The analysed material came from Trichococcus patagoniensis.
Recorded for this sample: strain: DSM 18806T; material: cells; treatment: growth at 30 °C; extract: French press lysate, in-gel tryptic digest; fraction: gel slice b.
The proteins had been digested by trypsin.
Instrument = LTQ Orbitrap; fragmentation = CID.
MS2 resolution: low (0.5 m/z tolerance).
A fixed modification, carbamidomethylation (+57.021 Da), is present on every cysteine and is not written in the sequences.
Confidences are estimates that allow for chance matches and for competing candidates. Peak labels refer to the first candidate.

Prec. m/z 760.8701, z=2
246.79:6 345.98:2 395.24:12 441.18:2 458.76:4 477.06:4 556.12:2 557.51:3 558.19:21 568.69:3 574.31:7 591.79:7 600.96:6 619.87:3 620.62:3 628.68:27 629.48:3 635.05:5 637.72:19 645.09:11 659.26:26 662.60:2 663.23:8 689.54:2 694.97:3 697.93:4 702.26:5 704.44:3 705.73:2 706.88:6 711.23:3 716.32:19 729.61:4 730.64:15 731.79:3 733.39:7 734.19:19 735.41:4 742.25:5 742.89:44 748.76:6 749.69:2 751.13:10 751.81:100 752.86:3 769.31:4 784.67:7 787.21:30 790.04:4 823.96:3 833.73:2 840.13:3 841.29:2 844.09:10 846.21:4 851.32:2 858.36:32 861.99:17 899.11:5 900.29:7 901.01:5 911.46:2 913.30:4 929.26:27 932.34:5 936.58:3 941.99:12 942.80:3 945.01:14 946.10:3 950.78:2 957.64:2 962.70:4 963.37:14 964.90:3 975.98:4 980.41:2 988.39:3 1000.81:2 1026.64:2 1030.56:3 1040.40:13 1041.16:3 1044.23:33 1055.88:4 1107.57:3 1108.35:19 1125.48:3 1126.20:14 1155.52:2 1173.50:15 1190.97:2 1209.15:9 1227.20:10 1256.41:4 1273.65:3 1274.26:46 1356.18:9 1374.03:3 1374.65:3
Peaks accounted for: 395.24 y3, 558.19 y4, 659.26 y5, 787.21 y6, 858.36 y7, 929.26 y8, 1044.23 y9, 1173.50 y10, 1274.26 y11, 637.72 y11 2+, 477.06 b4, 663.23 b6, 734.19 b7, 963.37 b9, 1126.20 b10, 1227.20 b11, 1374.65 b12, 769.31 y6-H2O, 1155.52 y10-H2O, 1256.41 y11-H2O, 628.68 y11-H2O 2+, 645.09 b6-H2O, 716.32 b7-H2O, 844.09 b8-H2O, 1108.35 b10-H2O, 751.81 precursor-H2O 2+
Likeliest peptide: VFTEDAAQTYTFK (secure, 99%)
Mass error: +4.1 ppm
Backbone bonds with an ion: 11 of 12
From protein: Dihydrolipoyl dehydrogenase (C8U37_101220, A0A2T5IRC5)
Location: 130-142
Order not shown by the fragments: V1-F2